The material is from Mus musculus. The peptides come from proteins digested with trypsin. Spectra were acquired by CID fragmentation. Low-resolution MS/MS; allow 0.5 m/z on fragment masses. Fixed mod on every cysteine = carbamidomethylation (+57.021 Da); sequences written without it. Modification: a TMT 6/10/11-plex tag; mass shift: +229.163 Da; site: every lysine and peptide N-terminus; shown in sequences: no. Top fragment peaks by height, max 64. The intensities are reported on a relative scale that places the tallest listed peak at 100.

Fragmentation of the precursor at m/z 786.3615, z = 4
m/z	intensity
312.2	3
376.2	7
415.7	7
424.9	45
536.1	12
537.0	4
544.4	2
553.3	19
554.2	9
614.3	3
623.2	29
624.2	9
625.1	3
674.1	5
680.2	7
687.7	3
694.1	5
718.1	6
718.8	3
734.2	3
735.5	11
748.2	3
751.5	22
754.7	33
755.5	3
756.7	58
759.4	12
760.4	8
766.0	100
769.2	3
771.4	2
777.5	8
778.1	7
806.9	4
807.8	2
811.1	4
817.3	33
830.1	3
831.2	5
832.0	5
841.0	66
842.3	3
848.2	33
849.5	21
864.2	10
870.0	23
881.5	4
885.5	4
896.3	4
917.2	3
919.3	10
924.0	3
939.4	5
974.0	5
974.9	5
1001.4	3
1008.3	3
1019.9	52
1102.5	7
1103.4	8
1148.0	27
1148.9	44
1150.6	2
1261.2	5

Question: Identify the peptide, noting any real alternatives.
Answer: AEHEELCEFRPYSCPCPGASCK (0.99)

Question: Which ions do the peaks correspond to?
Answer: 424.9 = y6(2+) | 536.1 = y2 | 537.0 = y2 isotope | 553.3 = y8(2+) | 614.3 = b8(2+) | 623.2 = y3 | 624.2 = y3 isotope | 687.7 = b9(2+) | 694.1 = y4 | 734.2 = y5-NH3 | 735.5 = y16(3+) | 751.5 = y5 | 766.0 = b10(2+) or b16(3+) | 806.9 = y12(2+) | 817.3 = b18(3+) | 841.0 = b19(3+) | 848.2 = y6 | 939.4 = b13(2+) | 1008.3 = y7 | 1019.9 = b14(2+) | 1103.4 = y16(2+) | 1148.0 = b16(2+)

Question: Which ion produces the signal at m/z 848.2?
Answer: m/z 848.2, ion y6, the last 6 residues (PGASCK), charge 1+.

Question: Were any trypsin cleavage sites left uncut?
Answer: There are none.